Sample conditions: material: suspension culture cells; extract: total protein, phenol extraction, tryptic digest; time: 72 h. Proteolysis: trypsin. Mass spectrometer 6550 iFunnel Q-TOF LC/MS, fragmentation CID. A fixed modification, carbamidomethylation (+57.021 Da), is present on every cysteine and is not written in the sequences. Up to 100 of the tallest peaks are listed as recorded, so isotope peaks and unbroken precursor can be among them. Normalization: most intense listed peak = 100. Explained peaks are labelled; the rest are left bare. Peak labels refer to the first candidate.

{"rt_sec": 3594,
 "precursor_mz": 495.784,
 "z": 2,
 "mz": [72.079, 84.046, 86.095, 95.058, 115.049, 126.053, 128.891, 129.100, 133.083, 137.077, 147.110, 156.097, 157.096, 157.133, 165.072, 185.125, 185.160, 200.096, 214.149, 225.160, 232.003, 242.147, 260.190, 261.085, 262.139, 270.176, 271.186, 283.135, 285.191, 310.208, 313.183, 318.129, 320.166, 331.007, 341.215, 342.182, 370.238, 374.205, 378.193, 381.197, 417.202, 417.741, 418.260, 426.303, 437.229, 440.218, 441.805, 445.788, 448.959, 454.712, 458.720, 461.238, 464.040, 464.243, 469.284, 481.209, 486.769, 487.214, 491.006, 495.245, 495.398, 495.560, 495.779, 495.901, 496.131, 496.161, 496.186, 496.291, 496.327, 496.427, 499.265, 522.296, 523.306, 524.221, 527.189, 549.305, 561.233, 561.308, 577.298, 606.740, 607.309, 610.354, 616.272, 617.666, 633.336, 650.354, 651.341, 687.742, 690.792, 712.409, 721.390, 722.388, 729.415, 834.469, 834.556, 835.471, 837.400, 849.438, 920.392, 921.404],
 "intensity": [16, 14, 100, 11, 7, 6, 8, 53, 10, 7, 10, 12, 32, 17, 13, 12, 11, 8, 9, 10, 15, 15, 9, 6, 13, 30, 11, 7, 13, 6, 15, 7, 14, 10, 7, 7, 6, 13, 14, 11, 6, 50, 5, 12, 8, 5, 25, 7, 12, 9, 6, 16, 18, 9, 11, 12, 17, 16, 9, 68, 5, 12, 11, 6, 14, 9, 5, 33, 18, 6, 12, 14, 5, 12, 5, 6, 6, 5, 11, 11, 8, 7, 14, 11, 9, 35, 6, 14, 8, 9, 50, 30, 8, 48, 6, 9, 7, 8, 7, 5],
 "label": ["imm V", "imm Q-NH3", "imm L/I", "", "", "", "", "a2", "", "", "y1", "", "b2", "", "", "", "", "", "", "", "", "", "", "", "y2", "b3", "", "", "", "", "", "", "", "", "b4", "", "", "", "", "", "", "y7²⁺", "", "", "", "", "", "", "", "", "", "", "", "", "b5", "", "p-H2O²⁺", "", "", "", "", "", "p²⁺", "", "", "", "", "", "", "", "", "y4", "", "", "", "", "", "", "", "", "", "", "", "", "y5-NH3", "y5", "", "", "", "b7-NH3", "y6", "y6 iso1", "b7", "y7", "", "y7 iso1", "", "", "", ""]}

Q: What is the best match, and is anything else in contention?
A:
* GVIAQIFDK [0.99]

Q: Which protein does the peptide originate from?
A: Eukaryotic translation initiation factor 4G (L484_008016, W9QJ22, Morus notabilis), residues 491 to 499.

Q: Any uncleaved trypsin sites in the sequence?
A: It has none.

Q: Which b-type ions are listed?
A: b2, b3, b4, b5 and b7.